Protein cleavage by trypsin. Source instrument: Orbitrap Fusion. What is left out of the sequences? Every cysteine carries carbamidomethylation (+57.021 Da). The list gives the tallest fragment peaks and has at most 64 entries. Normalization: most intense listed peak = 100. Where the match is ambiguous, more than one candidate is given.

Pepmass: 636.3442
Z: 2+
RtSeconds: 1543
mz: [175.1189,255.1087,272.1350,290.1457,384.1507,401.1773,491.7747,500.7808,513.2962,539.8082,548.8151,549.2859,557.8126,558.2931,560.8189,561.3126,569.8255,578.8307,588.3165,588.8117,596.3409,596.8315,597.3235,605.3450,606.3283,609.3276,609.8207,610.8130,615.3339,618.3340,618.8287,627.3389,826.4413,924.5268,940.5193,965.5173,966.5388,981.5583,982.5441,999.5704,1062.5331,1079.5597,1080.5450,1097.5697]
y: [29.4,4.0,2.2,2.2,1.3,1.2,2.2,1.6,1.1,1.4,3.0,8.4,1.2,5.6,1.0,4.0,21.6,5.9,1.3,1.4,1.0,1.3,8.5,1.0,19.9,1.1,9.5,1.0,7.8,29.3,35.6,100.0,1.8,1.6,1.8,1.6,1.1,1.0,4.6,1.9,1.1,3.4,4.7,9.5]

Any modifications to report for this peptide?
No modifications to list.

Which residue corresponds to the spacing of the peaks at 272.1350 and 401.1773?
Gap of 129.0423 observed, consistent with residue mass 129.0426 for glutamate (E).

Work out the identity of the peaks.
175.12 = y1 +R; 290.15 = y2 +D; 500.78 = y8++; 578.83 = y9++ +R; 272.14 = b2 +DR; 401.18 = b3 +E; 826.44 = b7; 982.54 = b8 +R; 491.77 = b8++; 1097.57 = b9 +D; 549.29 = b9++; 569.83 = y9-H2O++; 255.11 = b2-NH3; 384.15 = b3-NH3; 965.52 = b8-NH3; 1079.56 = b9-H2O; 1080.55 = b9-NH3; 627.34 = prec-H2O++

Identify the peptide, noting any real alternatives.
DRELQALRDR (prob. 0.99)

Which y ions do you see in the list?
y1, y2, y8 and y9.